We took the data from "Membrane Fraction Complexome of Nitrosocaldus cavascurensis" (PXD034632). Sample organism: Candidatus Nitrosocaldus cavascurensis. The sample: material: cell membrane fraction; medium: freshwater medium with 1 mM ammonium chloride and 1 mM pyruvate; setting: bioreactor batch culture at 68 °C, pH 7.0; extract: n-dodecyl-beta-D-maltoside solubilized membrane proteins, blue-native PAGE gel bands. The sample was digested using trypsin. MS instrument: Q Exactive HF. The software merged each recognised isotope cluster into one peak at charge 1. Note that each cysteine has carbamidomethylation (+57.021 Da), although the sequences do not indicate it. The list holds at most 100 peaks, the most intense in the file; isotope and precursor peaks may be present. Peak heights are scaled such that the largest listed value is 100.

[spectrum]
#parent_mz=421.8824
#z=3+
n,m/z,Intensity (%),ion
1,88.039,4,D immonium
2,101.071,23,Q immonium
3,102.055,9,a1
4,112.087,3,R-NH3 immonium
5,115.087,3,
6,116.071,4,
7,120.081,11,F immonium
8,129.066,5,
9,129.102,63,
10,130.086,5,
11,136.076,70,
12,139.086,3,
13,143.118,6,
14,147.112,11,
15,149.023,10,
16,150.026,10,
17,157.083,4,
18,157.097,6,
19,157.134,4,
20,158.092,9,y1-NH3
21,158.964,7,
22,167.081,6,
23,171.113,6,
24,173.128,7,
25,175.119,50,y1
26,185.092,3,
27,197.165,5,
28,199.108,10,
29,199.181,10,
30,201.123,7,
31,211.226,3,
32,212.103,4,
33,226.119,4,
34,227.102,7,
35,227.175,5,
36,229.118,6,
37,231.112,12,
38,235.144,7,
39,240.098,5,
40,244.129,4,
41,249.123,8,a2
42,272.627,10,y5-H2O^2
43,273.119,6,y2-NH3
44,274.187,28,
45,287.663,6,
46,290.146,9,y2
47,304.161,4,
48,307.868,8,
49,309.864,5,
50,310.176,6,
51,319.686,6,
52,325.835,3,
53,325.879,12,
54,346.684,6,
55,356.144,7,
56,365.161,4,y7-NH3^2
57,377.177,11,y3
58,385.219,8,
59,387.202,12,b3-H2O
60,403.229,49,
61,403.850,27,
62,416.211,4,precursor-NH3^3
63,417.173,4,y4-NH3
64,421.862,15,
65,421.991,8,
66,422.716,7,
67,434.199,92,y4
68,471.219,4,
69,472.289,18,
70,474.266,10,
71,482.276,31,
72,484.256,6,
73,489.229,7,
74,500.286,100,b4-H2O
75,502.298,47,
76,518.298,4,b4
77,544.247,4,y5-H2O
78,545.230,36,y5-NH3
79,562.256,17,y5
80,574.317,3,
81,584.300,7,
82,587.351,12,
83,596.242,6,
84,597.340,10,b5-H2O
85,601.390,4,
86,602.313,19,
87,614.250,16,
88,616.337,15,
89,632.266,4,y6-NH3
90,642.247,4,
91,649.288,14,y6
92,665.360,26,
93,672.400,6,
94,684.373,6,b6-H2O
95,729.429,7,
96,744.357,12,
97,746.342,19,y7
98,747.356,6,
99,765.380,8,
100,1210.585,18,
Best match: EFKLPSQGSDR, probability 99%
Mods: none; Molecular formula: C54H86N16O19; Monoisotopic mass: 1262.6255 Da; Error: -0.1 ppm; Explained intensity: 37%; Bond coverage: 7 of 10; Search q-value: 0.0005; Protein: Uncharacterized protein (NCAV_1290, A0A2K5AS50); Precursor neutral mass: 1262.625 Da